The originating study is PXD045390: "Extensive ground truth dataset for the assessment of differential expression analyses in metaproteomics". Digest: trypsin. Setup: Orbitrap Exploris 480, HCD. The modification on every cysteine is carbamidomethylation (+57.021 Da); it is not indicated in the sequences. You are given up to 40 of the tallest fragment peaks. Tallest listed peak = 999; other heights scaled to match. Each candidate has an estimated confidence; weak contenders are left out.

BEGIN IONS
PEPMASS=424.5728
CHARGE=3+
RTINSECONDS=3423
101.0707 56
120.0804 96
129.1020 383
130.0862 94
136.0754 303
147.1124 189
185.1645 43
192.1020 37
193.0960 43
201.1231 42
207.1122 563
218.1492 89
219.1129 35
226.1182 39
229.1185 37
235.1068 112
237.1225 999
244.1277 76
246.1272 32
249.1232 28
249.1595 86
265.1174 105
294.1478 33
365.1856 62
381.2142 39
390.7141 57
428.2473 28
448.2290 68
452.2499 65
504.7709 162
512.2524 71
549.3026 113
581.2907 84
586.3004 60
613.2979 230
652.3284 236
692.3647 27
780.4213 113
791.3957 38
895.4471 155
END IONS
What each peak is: [(147.1124, "y1 +K"), (692.3647, "y6"), (129.1020, "y1-H2O"), (130.0862, "y1-NH3"), (895.4471, "b9-H2O"), (448.2290, "b9-H2O 2+"), (504.7709, "b10-H2O 2+")]
Peptide call: GKLPSPDAM[Oxidation]LVK
Probability correct: 60%
Not ruled out: anything else 40%
Neutral mass: 1270.697 Da
Apparently also in the isolation window: TYLDKAEAYAK (3+, m/z 424.89): y2 218.1492, b2 265.1174, y3 381.2142, y4 452.2499, y5 581.2907, y6 652.3284, y7 780.4213